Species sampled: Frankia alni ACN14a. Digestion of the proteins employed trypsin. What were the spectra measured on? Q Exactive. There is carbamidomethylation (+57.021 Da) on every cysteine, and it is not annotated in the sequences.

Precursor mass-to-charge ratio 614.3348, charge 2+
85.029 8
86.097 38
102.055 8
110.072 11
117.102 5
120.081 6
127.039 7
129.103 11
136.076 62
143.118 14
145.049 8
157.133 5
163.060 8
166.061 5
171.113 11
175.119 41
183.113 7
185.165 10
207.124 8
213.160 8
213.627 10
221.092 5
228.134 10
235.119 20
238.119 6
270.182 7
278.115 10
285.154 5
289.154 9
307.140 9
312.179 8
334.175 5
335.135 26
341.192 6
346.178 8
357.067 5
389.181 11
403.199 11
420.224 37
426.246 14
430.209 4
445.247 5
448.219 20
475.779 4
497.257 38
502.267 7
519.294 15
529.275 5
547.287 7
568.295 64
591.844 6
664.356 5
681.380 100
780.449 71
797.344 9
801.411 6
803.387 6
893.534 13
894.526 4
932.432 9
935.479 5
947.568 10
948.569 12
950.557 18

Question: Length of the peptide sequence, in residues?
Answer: Number of residues: 12.

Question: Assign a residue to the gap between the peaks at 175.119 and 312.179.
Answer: The difference is 137.060, which corresponds to histidine (H), residue mass 137.059.

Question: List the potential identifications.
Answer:
  GGYGLVLAGQHR (very high)

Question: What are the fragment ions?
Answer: 86.097 (Imm-L/I), 110.072 (Imm-H), 136.076 (Imm-Y), 143.118 (GL-CO internal), 171.113 (GL internal), 175.119 (y1), 185.165 (LV-CO internal), 213.160 (LV internal), 221.092 (GY internal), 270.182 (GLV internal), 278.115 (b3), 307.140 (a4), 312.179 (y2), 334.175 (YGL internal), 335.135 (b4), 341.192 (y6++), 420.224 (a5), 430.209 (b5-H2O), 448.219 (b5), 475.779 (y9++), 497.257 (y4), 519.294 (a6), 529.275 (b6-H2O), 547.287 (b6), 568.295 (y5), 664.356 (y6-NH3), 681.380 (y6), 780.449 (y7), 893.534 (y8), 950.557 (y9)

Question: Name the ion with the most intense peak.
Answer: m/z 681.380 represents y6, namely the last 6 residues (LAGQHR), charge 1+.

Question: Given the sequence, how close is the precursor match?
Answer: Expected m/z 614.3333; deviation +2.5 ppm.